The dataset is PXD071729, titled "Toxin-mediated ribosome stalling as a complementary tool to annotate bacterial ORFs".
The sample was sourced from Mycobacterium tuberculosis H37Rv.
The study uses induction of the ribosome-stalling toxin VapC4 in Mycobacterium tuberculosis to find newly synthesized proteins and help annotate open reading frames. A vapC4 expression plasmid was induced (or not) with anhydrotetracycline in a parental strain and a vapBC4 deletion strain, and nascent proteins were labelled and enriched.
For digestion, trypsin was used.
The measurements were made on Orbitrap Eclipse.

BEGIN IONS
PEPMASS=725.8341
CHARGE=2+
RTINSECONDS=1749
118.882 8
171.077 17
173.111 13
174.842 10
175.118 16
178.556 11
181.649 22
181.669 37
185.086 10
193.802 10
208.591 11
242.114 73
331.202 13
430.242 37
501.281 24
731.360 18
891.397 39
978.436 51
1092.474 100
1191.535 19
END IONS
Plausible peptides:
* STAVNSC(cam)TEAPASR (99%)
Modifications: carbamidomethylation on C7
Share of listed intensity explained: 73%
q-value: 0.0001
Protein: carbonic anhydrase (Rv3273, P96878)
Protein positions: 10-23
Protein's organism: Mycobacterium tuberculosis
Measured neutral mass: 1449.654 Da
Explained peaks: y10+ (1092.474) | b3-H2O+ (242.114) | y9+ (978.436) | y8+ (891.397) | y4+ (430.242) | y5+ (501.281) | y11+ (1191.535) | y7+ (731.360) | b2-H2O+ (171.077) | y1+ (175.118)